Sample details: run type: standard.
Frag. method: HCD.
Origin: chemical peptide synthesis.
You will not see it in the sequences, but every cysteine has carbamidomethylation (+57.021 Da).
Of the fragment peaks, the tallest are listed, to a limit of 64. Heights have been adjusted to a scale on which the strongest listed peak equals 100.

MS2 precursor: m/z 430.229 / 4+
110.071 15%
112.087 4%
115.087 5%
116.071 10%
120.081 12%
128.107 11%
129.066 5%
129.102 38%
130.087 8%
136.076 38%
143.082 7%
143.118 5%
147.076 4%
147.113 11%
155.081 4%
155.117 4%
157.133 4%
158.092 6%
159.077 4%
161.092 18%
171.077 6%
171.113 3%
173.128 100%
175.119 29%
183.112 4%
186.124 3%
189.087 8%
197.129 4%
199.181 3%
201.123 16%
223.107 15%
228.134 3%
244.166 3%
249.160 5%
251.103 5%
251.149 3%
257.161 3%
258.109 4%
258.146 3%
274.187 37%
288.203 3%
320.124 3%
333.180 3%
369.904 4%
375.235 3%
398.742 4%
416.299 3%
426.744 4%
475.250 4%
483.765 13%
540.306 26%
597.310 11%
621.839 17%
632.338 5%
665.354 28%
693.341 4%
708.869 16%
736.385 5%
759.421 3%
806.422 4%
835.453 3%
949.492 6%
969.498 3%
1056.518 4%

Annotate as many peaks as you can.
mz,ion
175.119,y1
274.187,y2
597.310,y5
426.744,y7 2+
483.765,y8 2+
540.306,y9 2+
621.839,y10 2+
665.354,y11 2+
708.869,y12 2+
201.123,b2
158.092,y1-NH3
257.161,y2-NH3
736.385,y6-NH3
835.453,y7-NH3
949.492,y8-NH3
475.250,y8-NH3 2+
183.112,b2-H2O
173.128,a2
161.092,int(TS-CO)
171.077,int(TS-H2O)
189.087,int(TS)
223.107,int(SY-CO)
228.134,int(LN)
251.103,int(SY)
110.071,H immonium
112.087,R-NH3 immonium
136.076,Y immonium

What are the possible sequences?
TVTSSYLNVRGHEVR
Assignment confidence: confident
Next best: none close

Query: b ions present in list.
b2.

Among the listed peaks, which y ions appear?
y1, y2, y5, y7, y8, y9, y10, y11 and y12.

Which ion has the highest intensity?
m/z 173.128 = a2; the first 2 residues (TV), charge 1+, minus CO.